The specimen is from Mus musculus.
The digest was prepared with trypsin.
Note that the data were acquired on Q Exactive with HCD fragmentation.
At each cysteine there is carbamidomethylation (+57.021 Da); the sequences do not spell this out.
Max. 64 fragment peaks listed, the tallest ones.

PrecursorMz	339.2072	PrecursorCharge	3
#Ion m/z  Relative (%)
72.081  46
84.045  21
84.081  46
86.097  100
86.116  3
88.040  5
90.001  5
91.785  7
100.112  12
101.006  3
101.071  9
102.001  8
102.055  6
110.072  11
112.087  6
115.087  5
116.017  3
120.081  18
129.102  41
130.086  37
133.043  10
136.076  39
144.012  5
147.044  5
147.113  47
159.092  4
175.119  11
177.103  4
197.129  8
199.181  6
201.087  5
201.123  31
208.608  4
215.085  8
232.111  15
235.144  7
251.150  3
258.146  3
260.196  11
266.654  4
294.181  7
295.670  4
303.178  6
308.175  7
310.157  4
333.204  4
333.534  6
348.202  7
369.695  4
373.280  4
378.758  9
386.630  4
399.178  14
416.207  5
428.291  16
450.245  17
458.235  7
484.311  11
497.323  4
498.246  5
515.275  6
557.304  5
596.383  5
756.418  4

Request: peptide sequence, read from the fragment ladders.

The precursor has m/z 339.2072 and charge 3+, which gives a neutral mass of 1014.600 Da.

y series, C-terminal end first, starting from the mass of water plus a proton (19.018):
y1 147.113: +128.095 = K
y2 260.196: +113.083 = L/I
y3 373.280: +113.084 = L/I
Whole peptide (MH+) minus the last y ion: 642.33 = unidentified residues

For the b series, read from the N-terminus and start from a proton (1.007):
b(n) 416.207: +415.200 = unidentified residues
b(n) 515.275: +99.068 = V
b(n) 756.418: +241.143 = a gap that could be L/I + Q
From the end of the b ladder to the whole peptide (MH+, less water): 241.18 = a gap that could be K + L/I

The complement of y 373.280 lies 128.06 from b 515.275: Q

Putting the steps together: <gap 415.200>VQLLK. This is not a full sequence. L is written for L/I.

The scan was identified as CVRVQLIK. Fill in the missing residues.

415.200 = C[Carbamidomethyl]VR (calculated 415.200)
Whole peptide: calculated 1014.601 Da, measured 1014.600.

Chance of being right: 99%
Ion assignments:
ion	m/z
imm. V	72.081
imm. Q-NH3	84.045
imm. K-NH3	84.081
imm. L/I	86.097
imm. Q	101.071
imm. R-NH3	112.087
y1-H2O+	129.102
y1-NH3+	130.086
a1+	133.043
y1+	147.113
b3++	208.608
a2+	232.111
y2+	260.196
p-H2O+++	333.204
p-NH3+++	333.534
y3+	373.280
y6++	378.758
b3-NH3+	399.178
b3+	416.207
y7++	428.291
y4-NH3+	484.311
b4-NH3+	498.246
b4+	515.275
b6+	756.418